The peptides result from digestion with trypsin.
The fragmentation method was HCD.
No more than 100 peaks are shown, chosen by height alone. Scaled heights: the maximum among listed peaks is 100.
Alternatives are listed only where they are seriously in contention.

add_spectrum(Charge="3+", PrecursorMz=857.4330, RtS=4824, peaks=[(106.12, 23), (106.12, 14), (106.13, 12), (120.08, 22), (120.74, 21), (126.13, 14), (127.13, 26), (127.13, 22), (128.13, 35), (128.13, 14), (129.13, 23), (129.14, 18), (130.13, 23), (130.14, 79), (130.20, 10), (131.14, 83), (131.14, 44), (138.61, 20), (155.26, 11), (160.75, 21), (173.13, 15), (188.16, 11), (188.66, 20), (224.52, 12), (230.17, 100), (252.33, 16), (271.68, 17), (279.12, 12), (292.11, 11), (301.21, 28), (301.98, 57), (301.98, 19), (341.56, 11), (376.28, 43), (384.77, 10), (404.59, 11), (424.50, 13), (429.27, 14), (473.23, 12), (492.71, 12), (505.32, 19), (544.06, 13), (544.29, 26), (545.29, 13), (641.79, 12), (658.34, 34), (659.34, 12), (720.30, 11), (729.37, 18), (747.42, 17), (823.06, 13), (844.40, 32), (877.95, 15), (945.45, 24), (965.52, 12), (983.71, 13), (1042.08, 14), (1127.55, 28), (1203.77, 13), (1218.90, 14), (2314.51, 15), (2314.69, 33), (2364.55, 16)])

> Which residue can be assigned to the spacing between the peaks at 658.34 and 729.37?
The spacing comes out at 71.03. That corresponds to alanine (A), residue mass 71.04.

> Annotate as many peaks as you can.
y1 +K[TMT6plex] 376.28; y2 +E 505.32; y4 +NQ 747.42; b1 +[TMT6plex]-A 301.21; b2 +Q 429.27; b3 +D 544.29; b4 +N 658.34; b5 +A 729.37; b6 +D 844.40; b7 +T 945.45; b9-H2O 1127.55; Imm-F 120.08; intact tag 230.17; reporter ion 126.13; reporter ion 127.13; reporter ion 127.13; reporter ion 128.13; reporter ion 128.13; reporter ion 129.13; reporter ion 129.14; reporter ion 130.13; reporter ion 130.14; reporter ion 131.14; reporter ion 131.14; b3 isotope 545.29; b4 isotope 659.34

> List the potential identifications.
  [TMT6plex]-AQDNADTVTIMFESANQEK[TMT6plex] [0.99]

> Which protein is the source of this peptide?
Proliferating cell nuclear antigen (PCNA, P17917), residues 92 to 110.

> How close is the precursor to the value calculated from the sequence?
A theoretical m/z of 857.4318 puts the error at +1.4 ppm.

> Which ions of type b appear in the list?
b1, b2, b3, b4, b5, b6 and b7.

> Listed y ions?
y1, y2 and y4.